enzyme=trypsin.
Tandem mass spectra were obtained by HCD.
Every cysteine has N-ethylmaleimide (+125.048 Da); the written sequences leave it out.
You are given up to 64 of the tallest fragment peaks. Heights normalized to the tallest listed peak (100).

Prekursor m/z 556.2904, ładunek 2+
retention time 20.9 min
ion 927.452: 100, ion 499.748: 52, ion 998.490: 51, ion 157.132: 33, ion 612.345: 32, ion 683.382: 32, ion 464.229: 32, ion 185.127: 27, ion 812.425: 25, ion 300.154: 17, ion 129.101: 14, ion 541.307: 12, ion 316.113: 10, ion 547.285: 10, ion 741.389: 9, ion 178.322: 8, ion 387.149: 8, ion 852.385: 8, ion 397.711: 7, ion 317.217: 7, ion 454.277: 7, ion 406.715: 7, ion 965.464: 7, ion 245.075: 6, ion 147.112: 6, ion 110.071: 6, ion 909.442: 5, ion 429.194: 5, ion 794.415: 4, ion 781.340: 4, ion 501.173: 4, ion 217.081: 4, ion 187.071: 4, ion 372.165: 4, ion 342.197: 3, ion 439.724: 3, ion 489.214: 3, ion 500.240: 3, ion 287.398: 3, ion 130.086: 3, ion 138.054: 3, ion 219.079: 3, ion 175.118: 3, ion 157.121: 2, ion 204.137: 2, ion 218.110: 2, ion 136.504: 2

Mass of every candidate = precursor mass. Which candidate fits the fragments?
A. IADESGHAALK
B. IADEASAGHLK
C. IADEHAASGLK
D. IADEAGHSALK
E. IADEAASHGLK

E, which is IADEAASHGLK.

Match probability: 99%
Assignments: y1 (147.112), y3 (317.217), y4 (454.277), y5 (541.307), y6 (612.345), y7 (683.382), y7++ (342.197), y8 (812.425), y8++ (406.715), y9 (927.452), y9++ (464.229), y10 (998.490), y10++ (499.748), b2 (185.127), b3 (300.154), b4 (429.194), b5 (500.240), b9 (852.385), b10 (965.464), y1-H2O (129.101), y1-NH3 (130.086), y8-H2O (794.415), y8-H2O++ (397.711), y9-H2O (909.442), a2 (157.132), parent-H2O++ (547.285), internal-AD (187.071), internal-DE-CO (217.081), internal-DE (245.075), internal-ADE (316.113), internal-ADEA (387.149), immonium H (110.071)